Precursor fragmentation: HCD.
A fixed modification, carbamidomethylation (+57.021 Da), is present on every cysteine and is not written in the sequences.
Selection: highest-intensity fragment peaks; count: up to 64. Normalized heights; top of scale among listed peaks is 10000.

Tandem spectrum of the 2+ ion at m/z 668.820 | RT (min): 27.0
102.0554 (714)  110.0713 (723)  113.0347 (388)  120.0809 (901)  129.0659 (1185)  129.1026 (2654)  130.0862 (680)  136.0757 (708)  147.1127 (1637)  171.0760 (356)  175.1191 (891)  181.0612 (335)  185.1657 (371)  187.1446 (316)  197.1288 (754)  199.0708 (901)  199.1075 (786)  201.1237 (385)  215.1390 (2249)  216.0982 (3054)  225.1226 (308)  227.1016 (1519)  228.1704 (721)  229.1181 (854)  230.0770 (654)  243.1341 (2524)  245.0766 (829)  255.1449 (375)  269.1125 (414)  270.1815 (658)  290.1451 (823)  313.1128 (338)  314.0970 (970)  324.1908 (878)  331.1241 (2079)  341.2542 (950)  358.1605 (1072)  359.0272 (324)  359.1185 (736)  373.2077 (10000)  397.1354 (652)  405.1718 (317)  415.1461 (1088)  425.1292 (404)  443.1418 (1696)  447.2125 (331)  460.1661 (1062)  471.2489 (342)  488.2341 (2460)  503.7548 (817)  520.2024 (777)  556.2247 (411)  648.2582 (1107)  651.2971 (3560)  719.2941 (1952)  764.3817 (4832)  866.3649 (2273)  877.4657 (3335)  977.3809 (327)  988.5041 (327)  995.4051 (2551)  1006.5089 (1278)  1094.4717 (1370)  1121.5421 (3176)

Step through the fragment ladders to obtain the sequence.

The neutral mass is 1335.625 Da for the 2+ precursor at m/z 668.820.

y fragments, read from the C-terminus, starting with one water and one proton (19.018):
y1 147.1127: +128.0949 = K
y3 373.2077: +226.0950 = a mass that would fit E + P
y4 488.2341: +115.0264 = D
y5 651.2971: +163.0630 = Y
y6 764.3817: +113.0846 = L/I
y7 877.4657: +113.0840 = L/I
y8 1006.5089: +129.0432 = E
y9 1121.5421: +115.0332 = D
What remains between the final y ion and the whole peptide (MH+)? 215.09 = a mass that would fit N + T, or Q + S

In the b series, reading runs from the N-terminus and begins at a proton (1.007):
b2 216.0982: +215.0909 = a mass that would fit N + T, or Q + S
b3 331.1241: +115.0259 = D
b4 460.1661: +129.0420 = E

What the steps support is {215.0909}DELLYD{226.0950}K; they leave the rest open. Any L could be I.

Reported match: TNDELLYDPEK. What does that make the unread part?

215.0909 = TN (calculated 215.091)
226.0950 = PE (calculated 226.095)
Peptide mass: 1335.619 Da (calculated).

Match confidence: 99%
Ions assigned: 102.0554 -> imm. E | 129.1026 -> y1-H2O | 130.0862 -> y1-NH3 | 136.0757 -> imm. Y | 147.1127 -> y1 | 199.0708 -> b2-NH3 | 199.1075 -> int. PE-CO | 215.1390 -> int. EL-CO | 216.0982 -> b2 | 225.1226 -> int. EL-H2O | 227.1016 -> int. PE | 230.0770 -> int. ND | 243.1341 -> int. EL | 245.0766 -> int. DE | 313.1128 -> b3-H2O | 314.0970 -> b3-NH3 | 331.1241 -> b3 | 358.1605 -> int. DEL | 359.1185 -> int. NDE | 373.2077 -> y3 | 443.1418 -> b4-NH3 | 460.1661 -> b4 | 488.2341 -> y4 | 503.7548 -> y8 2+ | 556.2247 -> b5-NH3 | 651.2971 -> y5 | 764.3817 -> y6 | 877.4657 -> y7 | 988.5041 -> y8-H2O | 1006.5089 -> y8 | 1121.5421 -> y9